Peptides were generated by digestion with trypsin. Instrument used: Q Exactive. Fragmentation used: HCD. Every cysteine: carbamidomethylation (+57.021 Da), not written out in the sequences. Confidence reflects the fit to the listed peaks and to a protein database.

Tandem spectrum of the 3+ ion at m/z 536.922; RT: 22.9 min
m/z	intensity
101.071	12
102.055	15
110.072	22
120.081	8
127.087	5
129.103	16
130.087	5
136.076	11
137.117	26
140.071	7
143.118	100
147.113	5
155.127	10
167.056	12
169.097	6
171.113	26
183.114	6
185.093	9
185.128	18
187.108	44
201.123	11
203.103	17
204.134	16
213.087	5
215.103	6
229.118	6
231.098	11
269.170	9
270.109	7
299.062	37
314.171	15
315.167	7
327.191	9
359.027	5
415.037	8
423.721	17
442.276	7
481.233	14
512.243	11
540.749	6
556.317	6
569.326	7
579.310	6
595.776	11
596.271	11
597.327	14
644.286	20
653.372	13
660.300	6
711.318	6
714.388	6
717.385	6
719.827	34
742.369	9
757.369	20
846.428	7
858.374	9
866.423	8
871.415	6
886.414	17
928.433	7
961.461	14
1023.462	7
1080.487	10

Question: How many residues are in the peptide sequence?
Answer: 14 amino acid residues.

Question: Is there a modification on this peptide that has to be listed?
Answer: Yes - a heavy SILAC label on R14.

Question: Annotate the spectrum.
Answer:
Q immonium: 101.071
E immonium: 102.055
H immonium: 110.072
a2+: 143.118
b2+: 171.113
VT-H2O internal: 183.114
y1+: 185.128
VT internal: 201.123
TE-CO internal: 203.103
TE-H2O internal: 213.087
TE internal: 231.098
y2+: 314.171
LSN internal: 315.167
y8++: 512.243
y9++: 540.749
y10-H2O++: 595.776
y10-NH3++: 596.271
y5+: 644.286
y11-H2O++: 660.300
y12-NH3++: 711.318
y12++: 719.827
y6+: 757.369
y7+: 886.414
y8+: 1023.462
y9+: 1080.487

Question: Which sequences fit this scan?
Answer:
- AVTEQGHELSNEER[+10.0083] | very strong, 99%

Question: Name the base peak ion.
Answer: The ion observed at m/z 143.118 is a2+. It represents the first 2 residues (AV), charge 1+, minus CO.

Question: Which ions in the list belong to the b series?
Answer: b2.

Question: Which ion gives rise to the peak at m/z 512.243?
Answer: m/z 512.243, ion y8++, the last 8 residues (HELSNEER), charge 2+.